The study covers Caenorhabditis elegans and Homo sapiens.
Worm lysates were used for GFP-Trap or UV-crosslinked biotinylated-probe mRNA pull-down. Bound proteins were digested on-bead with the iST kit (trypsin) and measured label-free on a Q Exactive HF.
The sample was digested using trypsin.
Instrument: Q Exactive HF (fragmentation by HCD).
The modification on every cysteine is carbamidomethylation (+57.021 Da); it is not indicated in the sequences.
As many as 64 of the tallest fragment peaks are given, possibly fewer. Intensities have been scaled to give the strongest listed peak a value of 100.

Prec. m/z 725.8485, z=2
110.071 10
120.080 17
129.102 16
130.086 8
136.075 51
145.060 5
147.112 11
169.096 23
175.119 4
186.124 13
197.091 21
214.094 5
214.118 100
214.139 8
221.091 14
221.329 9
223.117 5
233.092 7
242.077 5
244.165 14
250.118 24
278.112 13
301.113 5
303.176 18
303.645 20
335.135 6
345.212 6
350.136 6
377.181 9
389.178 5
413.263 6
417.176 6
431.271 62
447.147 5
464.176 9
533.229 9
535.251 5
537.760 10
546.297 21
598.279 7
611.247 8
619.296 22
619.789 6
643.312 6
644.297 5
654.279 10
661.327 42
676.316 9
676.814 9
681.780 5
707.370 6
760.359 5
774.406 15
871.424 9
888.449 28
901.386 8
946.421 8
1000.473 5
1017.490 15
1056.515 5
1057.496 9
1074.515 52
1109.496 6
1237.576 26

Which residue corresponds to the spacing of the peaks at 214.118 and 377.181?
They sit 163.063 apart, and that matches tyrosine (Y) (residue mass 163.063).

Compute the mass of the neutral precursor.
(m/z − 1.00728) × 2 = 1449.682 Da.

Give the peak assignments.
214.12,b2
431.27,y3
1074.52,y9
136.08,imm. Y
661.33,y5
888.45,y7
1237.58,y10
250.12,internal NY-CO
619.30,y10++
546.30,y4
197.09,b2-NH3
129.10,y1-H2O
1017.49,y8
774.41,y6
221.09,internal YG
278.11,internal NY
186.12,a2
147.11,y1
537.76,y9++
464.18,internal NYGE
676.81,y11++ isotope
1057.50,y9-NH3
676.32,y11++
871.42,y7-NH3
377.18,b3
130.09,y1-NH3
417.18,b4-NH3
335.14,internal NYG
413.26,y3-H2O
350.14,internal YGE
643.31,y5-H2O
1000.47,y8-NH3
301.11,internal GEN
644.30,y5-NH3
1056.52,y9-H2O

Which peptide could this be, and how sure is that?
* VNYGENIDDQRK, 0.99

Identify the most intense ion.
It is b2 at m/z 214.118: the first 2 residues (VN), charge 1+.

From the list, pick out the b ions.
b2 and b3.